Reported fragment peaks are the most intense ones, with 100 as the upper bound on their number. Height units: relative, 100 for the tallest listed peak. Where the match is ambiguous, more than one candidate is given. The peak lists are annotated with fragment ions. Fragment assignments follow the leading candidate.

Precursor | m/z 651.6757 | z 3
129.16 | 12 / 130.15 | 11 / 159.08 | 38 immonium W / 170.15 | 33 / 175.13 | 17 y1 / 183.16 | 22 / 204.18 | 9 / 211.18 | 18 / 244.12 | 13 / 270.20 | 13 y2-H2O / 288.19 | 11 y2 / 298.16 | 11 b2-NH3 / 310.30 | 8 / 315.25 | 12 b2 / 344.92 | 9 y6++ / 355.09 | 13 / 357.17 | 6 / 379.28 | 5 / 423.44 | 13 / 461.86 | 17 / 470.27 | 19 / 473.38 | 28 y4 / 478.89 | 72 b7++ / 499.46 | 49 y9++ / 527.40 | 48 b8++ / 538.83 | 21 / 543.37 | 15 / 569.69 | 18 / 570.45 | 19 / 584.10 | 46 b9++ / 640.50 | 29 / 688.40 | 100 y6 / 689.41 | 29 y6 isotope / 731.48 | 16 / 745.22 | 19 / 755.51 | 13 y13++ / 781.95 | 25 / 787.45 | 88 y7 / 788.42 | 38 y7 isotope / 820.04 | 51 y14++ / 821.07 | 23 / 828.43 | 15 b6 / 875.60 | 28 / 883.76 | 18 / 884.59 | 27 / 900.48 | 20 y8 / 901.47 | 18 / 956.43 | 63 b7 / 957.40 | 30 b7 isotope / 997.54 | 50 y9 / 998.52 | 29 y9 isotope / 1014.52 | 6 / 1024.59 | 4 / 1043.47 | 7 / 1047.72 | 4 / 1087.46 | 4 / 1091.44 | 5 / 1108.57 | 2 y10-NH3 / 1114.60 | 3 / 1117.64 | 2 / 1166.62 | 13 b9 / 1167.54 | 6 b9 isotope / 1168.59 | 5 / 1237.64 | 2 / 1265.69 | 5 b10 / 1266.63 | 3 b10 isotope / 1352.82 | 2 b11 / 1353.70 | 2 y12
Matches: {"WQERPMQPLVSQGQLR": 0.99}
PTMs: none; Molecular formula: C85H137N27O24S; Monoisotopic mass: 1952.0050 Da; Precursor error: +0.1 ppm; Explained intensity: 64%; Bonds covered: 12 of 15; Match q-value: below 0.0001; Source protein: Protein turtle homolog B (Igsf9b, E9PZ19); Taxon: Mus musculus; Order taken from the database: W1-Q2, P5-M6, G13-Q14

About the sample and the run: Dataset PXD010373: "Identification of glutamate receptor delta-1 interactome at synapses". The analysed material came from Mus musculus. Sample details: strain: Swiss; material: brain synaptic membrane fraction; time: postnatal day 15; extract: immunoprecipitation, on-bead tryptic digest. Protease for the digest: trypsin. Acquired on Orbitrap Fusion Lumos with HCD. The fragment scans are low resolution (about ±0.5 m/z).